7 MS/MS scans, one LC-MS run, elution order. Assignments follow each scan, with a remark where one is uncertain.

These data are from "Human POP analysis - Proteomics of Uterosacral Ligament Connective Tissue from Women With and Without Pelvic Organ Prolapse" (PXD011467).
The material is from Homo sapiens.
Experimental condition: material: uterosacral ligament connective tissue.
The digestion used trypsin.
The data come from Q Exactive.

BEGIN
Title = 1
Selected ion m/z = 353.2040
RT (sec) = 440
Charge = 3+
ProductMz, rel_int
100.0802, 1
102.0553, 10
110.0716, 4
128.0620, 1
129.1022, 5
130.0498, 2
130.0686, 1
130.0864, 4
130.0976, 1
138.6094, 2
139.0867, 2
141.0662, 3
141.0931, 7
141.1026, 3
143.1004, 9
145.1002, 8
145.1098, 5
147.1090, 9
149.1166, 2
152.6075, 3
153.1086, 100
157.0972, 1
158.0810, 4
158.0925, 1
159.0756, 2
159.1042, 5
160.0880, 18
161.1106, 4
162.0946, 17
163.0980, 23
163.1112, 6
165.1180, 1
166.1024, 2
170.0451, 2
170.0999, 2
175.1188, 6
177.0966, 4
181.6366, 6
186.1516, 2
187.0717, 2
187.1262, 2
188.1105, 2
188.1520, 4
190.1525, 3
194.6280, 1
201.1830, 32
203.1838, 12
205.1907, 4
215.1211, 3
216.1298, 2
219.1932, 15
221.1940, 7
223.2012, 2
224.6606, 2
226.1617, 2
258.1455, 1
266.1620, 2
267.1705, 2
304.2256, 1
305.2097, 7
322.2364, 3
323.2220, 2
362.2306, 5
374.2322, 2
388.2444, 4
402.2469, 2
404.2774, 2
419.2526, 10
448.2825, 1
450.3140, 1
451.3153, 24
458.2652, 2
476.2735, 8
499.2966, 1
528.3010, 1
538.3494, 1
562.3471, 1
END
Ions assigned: nothing assigned
Match: none found
Neutral mass: 1056.590 Da

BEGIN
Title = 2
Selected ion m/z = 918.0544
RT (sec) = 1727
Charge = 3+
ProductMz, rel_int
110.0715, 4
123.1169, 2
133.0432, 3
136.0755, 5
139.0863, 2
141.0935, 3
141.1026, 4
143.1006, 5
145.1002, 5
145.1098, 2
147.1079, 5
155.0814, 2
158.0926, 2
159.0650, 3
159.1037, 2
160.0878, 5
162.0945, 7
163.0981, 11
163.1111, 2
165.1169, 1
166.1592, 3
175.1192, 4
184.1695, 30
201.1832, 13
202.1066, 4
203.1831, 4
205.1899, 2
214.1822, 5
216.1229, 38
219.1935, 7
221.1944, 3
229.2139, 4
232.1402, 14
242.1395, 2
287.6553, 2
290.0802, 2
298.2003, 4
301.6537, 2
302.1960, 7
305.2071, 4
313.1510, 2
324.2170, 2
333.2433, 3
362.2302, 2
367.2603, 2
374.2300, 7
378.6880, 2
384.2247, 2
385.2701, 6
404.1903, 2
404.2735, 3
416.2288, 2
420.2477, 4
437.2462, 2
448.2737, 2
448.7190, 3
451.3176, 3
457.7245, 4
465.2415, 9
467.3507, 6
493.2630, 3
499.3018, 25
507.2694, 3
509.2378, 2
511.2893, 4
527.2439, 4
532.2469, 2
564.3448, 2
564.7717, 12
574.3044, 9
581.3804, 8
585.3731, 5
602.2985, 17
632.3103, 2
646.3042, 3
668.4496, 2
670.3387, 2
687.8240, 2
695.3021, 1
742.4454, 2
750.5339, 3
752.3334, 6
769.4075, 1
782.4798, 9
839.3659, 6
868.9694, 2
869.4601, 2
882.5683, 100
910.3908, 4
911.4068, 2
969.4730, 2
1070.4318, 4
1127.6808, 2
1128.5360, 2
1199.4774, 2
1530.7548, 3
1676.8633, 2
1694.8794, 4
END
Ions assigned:
y1	175.1192
y2	232.1402
y4	404.1903
y5	532.2469
y6	695.3021
y7	752.3334
y8	839.3659
y9	910.3908
y10	1070.4318
y11	1199.4774
b1	465.2415
b2	602.2985
b2^2+	301.6537
b4^2+	378.6880
b6^2+	457.7245
b7^2+	507.2694
b8	1128.5360
b8^2+	564.7717
b9^2+	646.3042
y1-NH3	158.0926
b6-H2O^2+	448.7190
b10-H2O^2+	687.8240
a1	437.2462
a2	574.3044
internal PGTG	313.1510
internal PGTGVD	527.2439
immonium H	110.0715
immonium C(cam)	133.0432
immonium Y	136.0755
Match: (itraq8)-C(cam)HPGTGVDYTC(cam)EC(cam)ASGYQGDGR isolated at M+1 [0.99]
Modifications: an iTRAQ 8-plex tag on the N-terminus, carbamidomethylation on C1, carbamidomethylation on C11 and carbamidomethylation on C13 | Bond coverage: 17 of 21 | Neutral mass: 2751.141 Da (M+1 peak)

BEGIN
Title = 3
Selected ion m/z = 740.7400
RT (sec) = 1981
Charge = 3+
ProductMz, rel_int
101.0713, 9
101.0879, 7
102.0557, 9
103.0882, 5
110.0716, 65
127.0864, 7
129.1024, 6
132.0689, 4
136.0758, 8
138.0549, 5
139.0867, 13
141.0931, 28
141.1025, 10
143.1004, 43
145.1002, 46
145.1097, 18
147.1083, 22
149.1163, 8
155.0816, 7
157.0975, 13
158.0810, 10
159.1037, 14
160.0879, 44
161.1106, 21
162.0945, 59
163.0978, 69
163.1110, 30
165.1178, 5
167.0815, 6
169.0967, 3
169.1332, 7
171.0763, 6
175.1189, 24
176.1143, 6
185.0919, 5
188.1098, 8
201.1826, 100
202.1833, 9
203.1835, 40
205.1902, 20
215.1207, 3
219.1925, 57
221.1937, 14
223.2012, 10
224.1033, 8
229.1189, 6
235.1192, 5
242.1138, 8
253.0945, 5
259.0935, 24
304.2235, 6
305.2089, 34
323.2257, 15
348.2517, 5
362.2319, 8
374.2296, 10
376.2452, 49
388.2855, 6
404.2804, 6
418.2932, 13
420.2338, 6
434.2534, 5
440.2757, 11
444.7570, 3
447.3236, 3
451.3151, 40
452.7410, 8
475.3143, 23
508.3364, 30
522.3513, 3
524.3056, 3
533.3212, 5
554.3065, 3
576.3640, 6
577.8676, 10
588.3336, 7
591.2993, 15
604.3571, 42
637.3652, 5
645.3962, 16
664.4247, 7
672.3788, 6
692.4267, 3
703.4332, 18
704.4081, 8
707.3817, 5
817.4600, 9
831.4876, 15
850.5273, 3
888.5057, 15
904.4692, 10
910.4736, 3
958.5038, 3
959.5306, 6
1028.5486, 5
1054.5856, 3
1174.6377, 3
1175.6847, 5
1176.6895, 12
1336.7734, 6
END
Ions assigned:
y1	451.3151
y2	508.3364
y3	645.3962
y6	904.4692
y6^2+	452.7410
b1	376.2452
b2	475.3143
b3	604.3571
b4	703.4332
b5	831.4876
b6	888.5057
b8-H2O	1054.5856
a1	348.2517
a2	447.3236
a3	576.3640
internal GPS-H2O	224.1033
internal GPS	242.1138
immonium Q	101.0713
immonium E	102.0557
immonium H	110.0716
intact tag	305.2089
Match: (itraq8)-AVEVQGPSLESGDHGK(itraq8) isolated at M+2 [0.99]
Modifications: an iTRAQ 8-plex tag on the N-terminus and an iTRAQ 8-plex tag on K16 | Bond coverage: 10 of 15 | Neutral mass: 2219.198 Da (M+2 peak)

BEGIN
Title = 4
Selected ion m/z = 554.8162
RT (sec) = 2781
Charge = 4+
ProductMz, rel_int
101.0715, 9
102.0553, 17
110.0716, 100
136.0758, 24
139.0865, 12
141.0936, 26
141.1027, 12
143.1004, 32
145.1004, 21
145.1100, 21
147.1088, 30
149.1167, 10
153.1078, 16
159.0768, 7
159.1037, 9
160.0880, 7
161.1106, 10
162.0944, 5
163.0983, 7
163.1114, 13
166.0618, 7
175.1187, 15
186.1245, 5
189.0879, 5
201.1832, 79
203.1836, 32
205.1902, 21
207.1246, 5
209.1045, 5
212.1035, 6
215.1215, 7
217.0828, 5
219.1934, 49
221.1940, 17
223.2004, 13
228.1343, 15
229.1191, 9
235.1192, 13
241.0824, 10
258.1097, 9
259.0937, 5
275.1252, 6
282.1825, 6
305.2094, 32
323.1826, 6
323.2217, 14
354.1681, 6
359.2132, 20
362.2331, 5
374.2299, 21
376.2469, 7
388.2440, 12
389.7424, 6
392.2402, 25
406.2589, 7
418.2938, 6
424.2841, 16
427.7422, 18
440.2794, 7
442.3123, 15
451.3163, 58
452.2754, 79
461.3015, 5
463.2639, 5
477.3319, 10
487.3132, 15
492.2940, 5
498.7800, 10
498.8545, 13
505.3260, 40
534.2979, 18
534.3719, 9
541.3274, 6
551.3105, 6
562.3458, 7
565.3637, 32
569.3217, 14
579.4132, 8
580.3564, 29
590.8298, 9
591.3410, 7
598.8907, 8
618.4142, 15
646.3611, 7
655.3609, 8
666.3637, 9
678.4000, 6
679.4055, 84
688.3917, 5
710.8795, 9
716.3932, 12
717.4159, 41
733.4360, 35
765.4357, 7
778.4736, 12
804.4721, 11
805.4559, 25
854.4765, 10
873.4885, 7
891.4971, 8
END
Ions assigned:
y1	451.3163
y2	580.3564
y3	717.4159
y3^2+	359.2132
y4	854.4765
y4^2+	427.7422
y5^2+	463.2639
y6^2+	498.7800
y7^2+	534.2979
y9^2+	655.3609
b1	452.2754
b2	565.3637
b3	679.4055
b4	778.4736
y2-H2O	562.3458
y9-H2O^2+	646.3611
y10-NH3^2+	710.8795
y13-H2O^2+	873.4885
a1	424.2841
immonium Q	101.0715
immonium E	102.0553
immonium H	110.0716
intact tag	305.2094
Match: (itraq8)-FLNVQELAAAHHEK(itraq8) isolated at M+1 [0.98]
Modifications: an iTRAQ 8-plex tag on the N-terminus and an iTRAQ 8-plex tag on K14 | Bond coverage: 12 of 13 | Neutral mass: 2215.236 Da (M+1 peak)

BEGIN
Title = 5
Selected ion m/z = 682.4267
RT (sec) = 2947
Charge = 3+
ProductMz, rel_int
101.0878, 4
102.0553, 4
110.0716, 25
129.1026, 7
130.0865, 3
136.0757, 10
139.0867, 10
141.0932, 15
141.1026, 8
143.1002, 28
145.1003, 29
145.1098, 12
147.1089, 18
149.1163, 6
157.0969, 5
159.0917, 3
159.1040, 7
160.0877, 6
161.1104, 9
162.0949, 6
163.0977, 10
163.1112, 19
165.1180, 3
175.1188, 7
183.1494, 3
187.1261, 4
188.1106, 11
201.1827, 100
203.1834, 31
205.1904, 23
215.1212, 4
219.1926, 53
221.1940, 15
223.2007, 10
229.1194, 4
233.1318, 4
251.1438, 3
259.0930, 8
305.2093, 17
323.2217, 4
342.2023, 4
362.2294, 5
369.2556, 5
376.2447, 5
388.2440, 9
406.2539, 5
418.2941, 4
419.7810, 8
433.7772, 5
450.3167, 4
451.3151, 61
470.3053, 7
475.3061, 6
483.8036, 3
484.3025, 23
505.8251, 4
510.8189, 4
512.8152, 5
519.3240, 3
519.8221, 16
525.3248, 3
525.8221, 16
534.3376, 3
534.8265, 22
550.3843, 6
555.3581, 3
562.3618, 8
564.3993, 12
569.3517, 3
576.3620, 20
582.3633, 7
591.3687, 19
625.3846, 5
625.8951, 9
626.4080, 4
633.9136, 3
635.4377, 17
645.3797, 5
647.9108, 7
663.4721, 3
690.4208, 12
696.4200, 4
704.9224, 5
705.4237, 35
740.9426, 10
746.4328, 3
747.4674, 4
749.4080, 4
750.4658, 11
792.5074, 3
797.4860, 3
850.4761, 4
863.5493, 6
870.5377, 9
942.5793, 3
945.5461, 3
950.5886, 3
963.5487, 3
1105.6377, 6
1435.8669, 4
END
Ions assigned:
y1	451.3151
y2	564.3993
y3	635.4377
y4	750.4658
y5	863.5493
b1	406.2539
b2^2+	419.7810
b3^2+	484.3025
b4^2+	534.8265
b5^2+	591.3687
b6^2+	647.9108
b7^2+	705.4237
b8^2+	740.9426
b9^2+	797.4860
b4-H2O^2+	525.8221
b5-H2O^2+	582.3633
b7-H2O^2+	696.4200
internal LLD	342.2023
immonium E	102.0553
intact tag	305.2093
Match: (itraq8)-TK(itraq8)ETLLDAIK(itraq8) isolated at M+1 [0.99]
Modifications: an iTRAQ 8-plex tag on the N-terminus, an iTRAQ 8-plex tag on K2 and an iTRAQ 8-plex tag on K10 | Bond coverage: 9 of 9 | Neutral mass: 2044.258 Da (M+1 peak)

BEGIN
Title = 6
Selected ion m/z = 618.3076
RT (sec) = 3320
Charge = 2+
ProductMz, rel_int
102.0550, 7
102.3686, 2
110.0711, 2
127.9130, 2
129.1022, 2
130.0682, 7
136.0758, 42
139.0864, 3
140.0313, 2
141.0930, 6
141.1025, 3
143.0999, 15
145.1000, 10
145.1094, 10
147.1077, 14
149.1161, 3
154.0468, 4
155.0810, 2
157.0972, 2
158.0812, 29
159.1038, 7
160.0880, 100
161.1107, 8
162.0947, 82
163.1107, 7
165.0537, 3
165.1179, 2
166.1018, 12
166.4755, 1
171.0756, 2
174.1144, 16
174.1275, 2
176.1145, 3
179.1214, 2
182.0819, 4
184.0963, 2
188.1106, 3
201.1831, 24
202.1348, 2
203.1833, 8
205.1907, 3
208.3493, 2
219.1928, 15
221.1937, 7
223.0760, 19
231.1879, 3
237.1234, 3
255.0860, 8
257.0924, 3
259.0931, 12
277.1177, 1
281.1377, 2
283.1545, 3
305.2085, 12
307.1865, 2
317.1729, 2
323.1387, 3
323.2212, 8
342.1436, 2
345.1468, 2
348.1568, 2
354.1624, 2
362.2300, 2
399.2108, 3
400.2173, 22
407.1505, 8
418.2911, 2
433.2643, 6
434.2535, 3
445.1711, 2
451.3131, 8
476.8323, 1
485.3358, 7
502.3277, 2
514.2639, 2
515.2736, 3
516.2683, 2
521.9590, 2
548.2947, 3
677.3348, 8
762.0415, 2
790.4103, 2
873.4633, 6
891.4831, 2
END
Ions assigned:
y1	182.0819
y2	345.1468
b1	434.2535
b2	548.2947
b3	677.3348
b4	790.4103
b5	891.4831
b5-H2O	873.4633
immonium E	102.0550
immonium Y	136.0758
Match: (itraq8)-ENELTYY [0.60]
Neutral mass: 1234.601 Da

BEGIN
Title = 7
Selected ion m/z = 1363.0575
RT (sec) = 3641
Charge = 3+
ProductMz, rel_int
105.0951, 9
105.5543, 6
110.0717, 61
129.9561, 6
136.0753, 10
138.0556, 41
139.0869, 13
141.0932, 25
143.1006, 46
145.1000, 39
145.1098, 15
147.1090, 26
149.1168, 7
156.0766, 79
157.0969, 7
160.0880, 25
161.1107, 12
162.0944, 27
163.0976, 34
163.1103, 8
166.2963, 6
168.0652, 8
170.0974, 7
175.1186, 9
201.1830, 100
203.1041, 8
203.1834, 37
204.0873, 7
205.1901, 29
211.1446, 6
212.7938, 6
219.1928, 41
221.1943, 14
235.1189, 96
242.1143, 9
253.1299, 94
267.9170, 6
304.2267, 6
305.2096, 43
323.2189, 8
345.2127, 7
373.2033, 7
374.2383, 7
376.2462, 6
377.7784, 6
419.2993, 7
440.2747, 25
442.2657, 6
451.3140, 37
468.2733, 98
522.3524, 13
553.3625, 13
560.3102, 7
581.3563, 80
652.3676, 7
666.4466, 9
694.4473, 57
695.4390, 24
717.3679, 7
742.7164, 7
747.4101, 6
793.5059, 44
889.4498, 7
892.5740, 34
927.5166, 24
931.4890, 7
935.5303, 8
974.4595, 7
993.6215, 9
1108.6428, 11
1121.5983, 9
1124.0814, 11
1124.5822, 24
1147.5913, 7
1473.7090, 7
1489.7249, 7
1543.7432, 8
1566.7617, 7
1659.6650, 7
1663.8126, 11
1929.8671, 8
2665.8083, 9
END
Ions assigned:
y1	451.3140
y2	522.3524
y6	935.5303
y12	1566.7617
y13	1663.8126
b1	468.2733
b2	581.3563
b4	793.5059
b5	892.5740
b6	993.6215
b7	1108.6428
b14^2+	931.4890
a1	440.2747
a2	553.3625
a3	666.4466
immonium H	110.0717
immonium Y	136.0753
intact tag	305.2096
Match: (itraq8)-YLIVVTDGHPLEGYK(itraq8)EPC(cam)GGLEDAVNEAK(itraq8) isolated at M+1 [0.90]
Modifications: an iTRAQ 8-plex tag on the N-terminus, an iTRAQ 8-plex tag on K15, carbamidomethylation on C18 and an iTRAQ 8-plex tag on K29 | Bond coverage: 12 of 28 | Neutral mass: 4086.151 Da (M+1 peak)